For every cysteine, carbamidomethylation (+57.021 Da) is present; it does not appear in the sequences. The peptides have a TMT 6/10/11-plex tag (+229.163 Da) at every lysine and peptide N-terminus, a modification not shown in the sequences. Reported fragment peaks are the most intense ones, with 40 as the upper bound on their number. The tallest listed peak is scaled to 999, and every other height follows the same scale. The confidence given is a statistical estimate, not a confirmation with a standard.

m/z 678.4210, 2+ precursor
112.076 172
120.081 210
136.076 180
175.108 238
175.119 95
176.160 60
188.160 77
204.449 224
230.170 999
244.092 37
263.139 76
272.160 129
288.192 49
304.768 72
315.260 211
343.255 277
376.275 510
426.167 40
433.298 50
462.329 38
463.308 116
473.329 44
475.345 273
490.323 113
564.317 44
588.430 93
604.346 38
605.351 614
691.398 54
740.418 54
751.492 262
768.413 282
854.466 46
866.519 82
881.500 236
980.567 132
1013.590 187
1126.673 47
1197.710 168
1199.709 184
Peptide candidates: {"LFDYIVK": "firm"}
Modified residues: only the fixed ones
Formula: C61[13C]8H108N10[15N]2O15
Theoretical neutral mass: 1354.8266 Da
Error: +0.6 ppm
Cleavages seen: 6 of 6
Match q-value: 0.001
Annotation:
112.076 172 ?
120.081 210 imm F
136.076 180 imm Y
175.108 238 ?
175.119 95 ?
176.160 60 ?
188.160 77 ?
204.449 224 ?
230.170 999 cleaved tag
244.092 37 ?
263.139 76 ?
272.160 129 ?
288.192 49 ?
304.768 72 ?
315.260 211 a_1
343.255 277 b_1
376.275 510 y_1
426.167 40 int FDY
433.298 50 ?
462.329 38 a_2
463.308 116 ?
473.329 44 ?
475.345 273 y_2
490.323 113 b_2
564.317 44 ?
588.430 93 y_3
604.346 38 ?
605.351 614 b_3
691.398 54 ?
740.418 54 a_4
751.492 262 y_4
768.413 282 b_4
854.466 46 ?
866.519 82 y_5
881.500 236 b_5
980.567 132 b_6
1013.590 187 y_6
1126.673 47 ?
1197.710 168 ?
1199.709 184 ?

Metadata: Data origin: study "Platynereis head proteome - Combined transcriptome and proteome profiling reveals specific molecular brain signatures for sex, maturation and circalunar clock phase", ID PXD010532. The sample analysed here came from Platynereis dumerilii. The study profiles head proteomes of the marine annelid Platynereis dumerilii across sex, sexual maturation stage (immature, premature, mature) and circalunar phase (new moon versus free-running full moon), alongside transcriptomes from the same samples. A second TMT set compared immature animals at new moon and free-running full moon to confirm the strong lunar regulation of proteins. Conditions of this sample: material: head; time: immature; mixed in run: new moon and free-running full moon, immature heads. The protease used was trypsin. Tandem mass spectra were obtained on Q Exactive by means of HCD fragmentation.